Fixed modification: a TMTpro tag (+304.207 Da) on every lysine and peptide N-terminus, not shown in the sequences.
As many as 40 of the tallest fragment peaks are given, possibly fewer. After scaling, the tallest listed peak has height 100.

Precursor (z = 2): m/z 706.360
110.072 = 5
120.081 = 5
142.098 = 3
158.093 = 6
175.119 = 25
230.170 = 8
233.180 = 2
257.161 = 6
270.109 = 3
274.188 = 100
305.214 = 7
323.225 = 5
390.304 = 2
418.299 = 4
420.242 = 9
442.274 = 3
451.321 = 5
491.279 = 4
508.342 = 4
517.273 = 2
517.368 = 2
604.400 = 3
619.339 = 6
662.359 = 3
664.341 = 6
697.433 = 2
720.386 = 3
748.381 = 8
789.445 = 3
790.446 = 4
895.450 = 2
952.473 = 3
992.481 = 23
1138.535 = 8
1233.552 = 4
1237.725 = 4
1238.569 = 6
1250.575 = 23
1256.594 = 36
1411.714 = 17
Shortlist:
#1 DAQEFGADVR 99%
PTMs: only the fixed ones
Calculated monoisotopic mass: 1410.7064 Da
Intensity explained: 64%
Bond coverage: 8 of 9
From protein: Bromodomain-containing protein 4 (BRD4, O60885)
Location: 414-423
Precursor neutral mass: 1410.705 Da
What each peak is:
274.19,y2+
175.12,y1+
992.48,y9+
1411.71,precursor+
420.24,b1+
748.38,b4+
1138.54,b8+
305.21,intact tag
664.34,y6+
619.34,b3+
257.16,y2-NH3+
158.09,y1-NH3+
120.08,immonium F
491.28,b2+
952.47,b6+
720.39,a4+
895.45,b5+
517.27,y5+

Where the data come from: The origin of the sample is Homo sapiens. Peptides were generated by digestion with trypsin. The instrument in this experiment was Q Exactive HF-X. Peaks come from MaxQuant's processed lists, in which most multiply charged fragments are given as 1+.